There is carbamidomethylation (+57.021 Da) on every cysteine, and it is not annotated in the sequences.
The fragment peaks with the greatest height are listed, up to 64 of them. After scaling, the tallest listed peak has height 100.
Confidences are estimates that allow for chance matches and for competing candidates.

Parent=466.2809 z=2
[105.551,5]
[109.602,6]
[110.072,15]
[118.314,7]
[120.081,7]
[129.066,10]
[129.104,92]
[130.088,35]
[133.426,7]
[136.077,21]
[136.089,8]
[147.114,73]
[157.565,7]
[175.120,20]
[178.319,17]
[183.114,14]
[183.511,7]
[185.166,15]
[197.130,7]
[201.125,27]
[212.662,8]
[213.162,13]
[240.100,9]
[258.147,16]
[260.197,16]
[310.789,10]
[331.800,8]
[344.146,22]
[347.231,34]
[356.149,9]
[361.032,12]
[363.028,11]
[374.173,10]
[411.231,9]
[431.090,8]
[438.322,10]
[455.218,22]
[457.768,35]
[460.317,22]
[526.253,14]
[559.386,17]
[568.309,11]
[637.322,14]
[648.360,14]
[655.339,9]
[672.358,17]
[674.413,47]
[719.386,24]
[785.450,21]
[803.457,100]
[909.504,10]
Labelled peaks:
129.10	y1-H2O
130.09	y1-NH3
147.11	y1
183.11	int. LS-H2O
185.17	int. VL-CO
201.13	int. LS
213.16	int. VL
258.15	b2
260.20	y2
344.15	int. EDV
347.23	y3
356.15	b3-NH3
455.22	b4-NH3
457.77	parent-NH3²⁺
460.32	y4
559.39	y5
655.34	b6-NH3
672.36	b6
674.41	y6
785.45	b7
803.46	y7
Proposed peptide: KEDVLSLK
Conf.: secure, 99%
Chemical formula: C41H74N10O14; Calculated mass: 930.5386 Da; Share of listed intensity explained: 67%; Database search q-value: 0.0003; Measured neutral mass: 930.547 Da; Stretches of unproven order: none

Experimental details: The peptides come from proteins digested with trypsin. Spectra were acquired by HCD fragmentation; the instrument was Orbitrap Fusion Lumos.